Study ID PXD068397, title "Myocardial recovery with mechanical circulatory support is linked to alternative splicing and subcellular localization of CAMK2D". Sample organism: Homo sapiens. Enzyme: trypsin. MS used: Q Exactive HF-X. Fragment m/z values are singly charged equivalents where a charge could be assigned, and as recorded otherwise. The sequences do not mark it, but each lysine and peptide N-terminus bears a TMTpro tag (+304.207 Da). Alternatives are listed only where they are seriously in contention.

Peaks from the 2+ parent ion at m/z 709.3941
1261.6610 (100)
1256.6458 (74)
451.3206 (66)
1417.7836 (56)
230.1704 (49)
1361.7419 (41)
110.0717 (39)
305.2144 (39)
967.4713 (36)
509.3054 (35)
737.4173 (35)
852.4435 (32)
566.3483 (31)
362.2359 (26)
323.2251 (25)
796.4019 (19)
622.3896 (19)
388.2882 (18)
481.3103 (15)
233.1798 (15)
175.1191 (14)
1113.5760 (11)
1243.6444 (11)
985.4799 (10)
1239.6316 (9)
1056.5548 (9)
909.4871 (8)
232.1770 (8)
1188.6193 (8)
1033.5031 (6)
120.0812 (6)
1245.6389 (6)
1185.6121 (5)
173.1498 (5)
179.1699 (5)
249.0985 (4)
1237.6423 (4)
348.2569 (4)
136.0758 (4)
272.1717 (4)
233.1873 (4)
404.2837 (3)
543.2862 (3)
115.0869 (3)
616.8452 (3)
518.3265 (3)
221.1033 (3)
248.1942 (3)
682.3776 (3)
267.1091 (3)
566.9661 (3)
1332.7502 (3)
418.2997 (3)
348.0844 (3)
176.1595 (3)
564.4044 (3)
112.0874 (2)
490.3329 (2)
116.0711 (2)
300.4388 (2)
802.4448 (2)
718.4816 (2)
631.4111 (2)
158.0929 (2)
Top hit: GFIDDDK
Assignment confidence: 0.99
Other candidates: none found
Mods: only the fixed ones
Molecular formula: C51[13C]14H102N10[15N]4O20
Error: -0.7 ppm
Cleavages seen: 6 of 6
Protein: Ubiquitin carboxyl-terminal hydrolase 7 (USP7, Q93009)
Position in protein: 182-188
Protein's organism: Homo sapiens
Measured neutral mass: 1416.774 Da
Residues whose order the peaks leave open: none
What each peak is: 451.3206 (y1+) | 1417.7836 (precursor+) | 305.2144 (tag ion) | 967.4713 (b6+) | 509.3054 (b2+) | 737.4173 (b4+) | 852.4435 (b5+) | 566.3483 (y2+) | 362.2359 (b1+) | 796.4019 (y4+) | 622.3896 (b3+) | 481.3103 (a2+) | 1056.5548 (y6+) | 909.4871 (y5+) | 120.0812 (immonium F)